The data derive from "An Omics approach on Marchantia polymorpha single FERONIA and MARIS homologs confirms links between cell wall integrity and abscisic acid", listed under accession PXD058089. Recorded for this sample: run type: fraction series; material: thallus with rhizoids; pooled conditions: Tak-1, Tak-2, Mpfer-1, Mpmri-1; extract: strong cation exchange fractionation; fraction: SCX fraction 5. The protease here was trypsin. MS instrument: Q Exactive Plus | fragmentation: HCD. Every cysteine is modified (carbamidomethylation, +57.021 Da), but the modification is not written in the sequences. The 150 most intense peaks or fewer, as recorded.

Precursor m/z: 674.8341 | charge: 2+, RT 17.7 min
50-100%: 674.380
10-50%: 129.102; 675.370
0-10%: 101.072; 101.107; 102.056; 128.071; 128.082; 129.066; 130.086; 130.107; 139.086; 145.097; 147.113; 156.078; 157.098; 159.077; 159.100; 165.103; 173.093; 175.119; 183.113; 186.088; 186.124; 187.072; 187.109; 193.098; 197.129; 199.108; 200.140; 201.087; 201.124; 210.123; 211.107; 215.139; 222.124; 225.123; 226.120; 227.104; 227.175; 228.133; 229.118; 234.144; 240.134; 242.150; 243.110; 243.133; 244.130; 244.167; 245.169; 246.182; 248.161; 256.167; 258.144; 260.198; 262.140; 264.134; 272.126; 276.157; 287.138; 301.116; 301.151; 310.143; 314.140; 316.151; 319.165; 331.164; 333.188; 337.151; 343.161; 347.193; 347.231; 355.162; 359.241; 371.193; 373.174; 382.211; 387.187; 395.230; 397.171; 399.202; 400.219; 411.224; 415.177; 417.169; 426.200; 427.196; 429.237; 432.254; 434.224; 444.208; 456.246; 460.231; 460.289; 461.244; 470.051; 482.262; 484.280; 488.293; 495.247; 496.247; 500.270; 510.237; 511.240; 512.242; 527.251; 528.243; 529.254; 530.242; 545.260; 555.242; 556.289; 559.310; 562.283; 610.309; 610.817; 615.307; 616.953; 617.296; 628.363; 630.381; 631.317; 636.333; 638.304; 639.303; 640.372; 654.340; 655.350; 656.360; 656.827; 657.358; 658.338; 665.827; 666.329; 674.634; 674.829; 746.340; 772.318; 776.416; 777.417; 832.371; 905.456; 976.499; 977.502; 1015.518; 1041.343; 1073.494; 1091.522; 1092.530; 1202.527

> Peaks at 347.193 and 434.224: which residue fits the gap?
The spacing of 87.031 matches serine (S), whose residue mass is 87.032.

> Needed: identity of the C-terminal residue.
Lysine (K)

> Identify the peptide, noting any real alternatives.
EKDAETLQSAEK (confident)

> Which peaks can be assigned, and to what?
101.072 -> immonium Q | 101.107 -> immonium K | 102.056 -> a1 | 129.102 -> y1-H2O | 130.086 -> y1-NH3 | 130.107 -> y1-H2O+i | 147.113 -> y1 | 240.134 -> b2-H2O | 258.144 -> b2 | 276.157 -> y2 | 287.138 -> QSA internal | 347.193 -> y3 | 355.162 -> b3-H2O | 373.174 -> b3 | 400.219 -> LQSA internal | 426.200 -> b4-H2O | 434.224 -> y4 | 444.208 -> b4 | 545.260 -> y5-NH3 | 555.242 -> b5-H2O | 562.283 -> y5 | 610.309 -> y11²⁺ | 657.358 -> y6-H2O | 658.338 -> y6-NH3 | 665.827 -> parent-H2O²⁺ | 666.329 -> parent-H2O²⁺+i | 674.829 -> parent²⁺ | 776.416 -> y7 | 777.417 -> y7+i | 905.456 -> y8 | 976.499 -> y9 | 977.502 -> y9+i | 1091.522 -> y10 | 1092.530 -> y10+i

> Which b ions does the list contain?
b2, b3 and b4.

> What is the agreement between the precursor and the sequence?
Theory gives m/z 674.8332; the error is then +1.4 ppm.

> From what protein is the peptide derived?
Kinesin-like protein (AXG93_4697s1400, A0A176VQ26), residues 215 to 226.

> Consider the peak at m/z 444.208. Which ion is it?
At m/z 444.208: b4, corresponding to the first 4 residues (EKDA), charge 1+.